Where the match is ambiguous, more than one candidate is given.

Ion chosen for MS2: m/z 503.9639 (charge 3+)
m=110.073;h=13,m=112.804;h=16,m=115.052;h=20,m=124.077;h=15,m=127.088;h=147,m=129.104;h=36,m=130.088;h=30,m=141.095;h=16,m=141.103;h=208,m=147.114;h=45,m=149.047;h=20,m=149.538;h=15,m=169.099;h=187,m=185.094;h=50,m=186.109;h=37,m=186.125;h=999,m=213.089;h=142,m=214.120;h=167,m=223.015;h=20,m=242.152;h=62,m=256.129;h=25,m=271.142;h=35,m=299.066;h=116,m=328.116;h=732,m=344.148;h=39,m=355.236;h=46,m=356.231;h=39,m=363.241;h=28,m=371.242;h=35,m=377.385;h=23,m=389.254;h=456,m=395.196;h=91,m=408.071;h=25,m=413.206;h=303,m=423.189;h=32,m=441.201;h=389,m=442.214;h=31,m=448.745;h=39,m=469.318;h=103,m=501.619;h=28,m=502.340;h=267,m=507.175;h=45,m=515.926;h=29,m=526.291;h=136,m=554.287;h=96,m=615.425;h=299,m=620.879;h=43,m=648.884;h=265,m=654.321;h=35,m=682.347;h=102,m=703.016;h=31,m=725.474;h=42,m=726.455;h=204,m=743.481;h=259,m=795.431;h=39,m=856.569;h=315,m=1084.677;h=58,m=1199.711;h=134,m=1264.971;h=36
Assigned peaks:
389.254 y3
502.340 y4
615.425 y5
743.481 y6
856.569 y7
1084.677 y9
1199.711 y10
648.884 y11(2+)
214.120 b2
654.321 b6
115.052 y1-H2O
371.242 y3-H2O
726.455 y6-NH3
186.125 a2
185.094 internal PD-CO
213.089 internal PD
242.152 internal LQ
328.116 internal PDD
344.148 internal DDI
355.236 internal ILQ
441.201 internal PDDI
554.287 internal PDDIL
682.347 internal PDDILQ
First choice: NVPDDILQLLKKN (prob. 0.99)
PTMs: none
Chemical formula: C67H116N18O21
Calculated mass: 1508.8562 Da
Neutral mass: 1508.870 Da
Residues whose order the peaks leave open: N1-V2, D5-I6, K11-N13

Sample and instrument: Organism of origin: Homo sapiens. Fragmentation = HCD.